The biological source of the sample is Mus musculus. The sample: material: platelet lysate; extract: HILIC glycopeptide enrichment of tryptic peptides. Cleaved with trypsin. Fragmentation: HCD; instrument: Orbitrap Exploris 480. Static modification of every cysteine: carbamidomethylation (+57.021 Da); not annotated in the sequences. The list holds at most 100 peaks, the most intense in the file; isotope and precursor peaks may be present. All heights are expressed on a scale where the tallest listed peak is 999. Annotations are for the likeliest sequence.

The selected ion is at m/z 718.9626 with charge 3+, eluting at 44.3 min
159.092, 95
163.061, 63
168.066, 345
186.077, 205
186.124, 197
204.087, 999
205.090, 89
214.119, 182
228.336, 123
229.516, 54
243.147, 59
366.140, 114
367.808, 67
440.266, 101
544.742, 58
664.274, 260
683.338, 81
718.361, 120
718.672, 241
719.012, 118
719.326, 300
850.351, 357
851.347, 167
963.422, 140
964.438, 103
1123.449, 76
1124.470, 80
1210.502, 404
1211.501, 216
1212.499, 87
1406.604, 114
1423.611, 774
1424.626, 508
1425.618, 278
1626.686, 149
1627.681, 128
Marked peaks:
664.274 → y5
850.351 → y6
1210.502 → y9
214.119 → b2
243.147 → y2-H2O
186.124 → a2
168.066 → ox HexNAc-2H2O
186.077 → ox HexNAc-H2O
204.087 → ox HexNAc
366.140 → ox HexHexNAc
1423.611 → Y0
1626.686 → Y1
159.092 → immonium W
205.090 → ox HexNAc 13C
851.347 → y6 13C
1211.501 → y9 13C
1212.499 → y9 13C2
1424.626 → Y0 13C
1425.618 → Y0 13C2
1627.681 → Y1 13C
Suggested sequence: N(+730.26)VSCLWCNENK with an M+1 precursor
Confidence: highly likely
Other contenders: none in contention
Modifications: an N-glycan of composition HexNAc2Hex2 on N1; Formula: C86H136N20O40S2; Calculated monoisotopic mass: 2152.8664 Da; Bond coverage: 3 of 10; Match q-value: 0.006; Source protein: Pituitary tumor-transforming gene 1 protein-interacting protein (Pttg1ip, Q8R143); Residues: 51-61; Order not shown by the fragments: N1-V2, S3-L5, C7-K11